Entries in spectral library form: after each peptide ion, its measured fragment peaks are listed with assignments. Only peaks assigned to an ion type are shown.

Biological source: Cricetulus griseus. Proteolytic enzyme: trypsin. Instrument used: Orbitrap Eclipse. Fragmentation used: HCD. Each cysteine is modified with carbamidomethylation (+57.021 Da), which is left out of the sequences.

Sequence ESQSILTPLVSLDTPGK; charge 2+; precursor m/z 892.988
147.113	8	y1
201.124	12	int SI
216.098	11	int SQ
301.188	26	y3
327.131	21	b3-H2O
402.236	17	y4
414.163	38	b4-H2O
432.173	16	b4
499.252	13	y5-H2O
517.263	19	y5
527.248	29	b5-H2O
545.258	8	b5
630.347	8	y6
640.330	9	b6-H2O
717.379	20	y7
741.379	10	b7-H2O
1026.585	100	y10
1127.633	61	y11
1222.704	8	y12-H2O
1240.716	84	y12
1353.802	11	y13
1440.832	13	y14
Reliability: 99%

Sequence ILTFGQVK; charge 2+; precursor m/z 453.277
101.071	8	imm. Q
120.081	31	imm. F
129.102	53	y1-H2O
130.086	13	y1-NH3
147.113	24	y1
199.181	79	a2
227.176	35	b2
246.182	8	y2
387.730	9	y7-H2O 2+
431.262	22	y4
434.204	10	int TFGQ
444.271	7	precursor-H2O 2+
444.765	29	precursor-NH3 2+
578.331	20	y5
679.378	100	y6
792.461	24	y7
Reliability: 99%

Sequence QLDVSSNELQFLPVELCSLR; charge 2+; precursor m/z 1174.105
175.119	21	y1
214.155	6	a2
242.150	9	b2
340.150	7	b3-NH3
357.178	16	b3
438.234	5	b4-H2O
526.252	7	b5-NH3
535.268	5	y4
648.349	8	y5
777.393	9	y6
855.392	6	b8-H2O
856.372	15	b8-NH3
973.515	100	y8
1086.599	26	y9
1165.097	7	precursor-H2O 2+
1165.598	13	precursor-NH3 2+
1233.667	22	y10
1244.588	6	b11-NH3
1344.703	6	y11-NH3
1361.724	16	y11
1474.808	12	y12
1603.851	6	y13
1717.887	7	y14
1804.926	6	y15
1891.964	9	y16
1892.964	11	y16 isotope
Reliability: 99%

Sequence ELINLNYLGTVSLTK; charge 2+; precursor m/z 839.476
200.140	11	int IN-CO
201.124	11	int TV
215.139	51	a2
225.124	9	b2-H2O
227.176	8	int LI
228.135	35	int IN
243.134	81	b2
248.161	15	y2
338.208	14	b3-H2O
341.219	8	int LIN
356.219	17	b3
361.245	7	y3
448.277	32	y4
452.251	13	b4-H2O
453.236	10	b4-NH3
470.262	19	b4
547.347	10	y5
565.336	14	b5-H2O
583.347	11	b5
648.393	10	y6
705.416	65	y7
818.500	54	y8
842.444	11	b7-H2O
843.430	8	b7-NH3
981.564	47	y9
1078.582	8	y10-NH3
1095.606	100	y10
1208.691	36	y11
1305.708	15	y12-NH3
1322.734	64	y12
1435.817	14	y13
Reliability: 99%

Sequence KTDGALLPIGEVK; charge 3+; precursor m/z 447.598
129.103	10	y1-H2O
130.087	3	y1-NH3
147.113	8	y1
183.150	19	int LP-CO
187.072	2	int GE
211.145	9	int LP
244.093	4	int DGA
246.182	16	y2
268.166	5	int PIG
286.141	3	int GEV
300.156	4	int IGE
321.696	52	y6 2+
345.141	5	int TDGA
345.178	3	b3
357.178	8	int DGAL
357.215	2	y3-H2O
397.209	25	int PIGE
399.225	2	int IGEV
432.246	32	y4
445.242	2	a5
455.226	4	b5-H2O
473.236	25	b5
496.278	11	int PIGEV
545.331	24	y5
558.326	17	a6
568.311	13	b6-H2O
586.321	90	b6
624.373	3	y6-H2O
642.383	100	y6
671.410	6	a7
681.394	3	b7-H2O
699.405	20	b7
755.467	3	y7
Reliability: 99%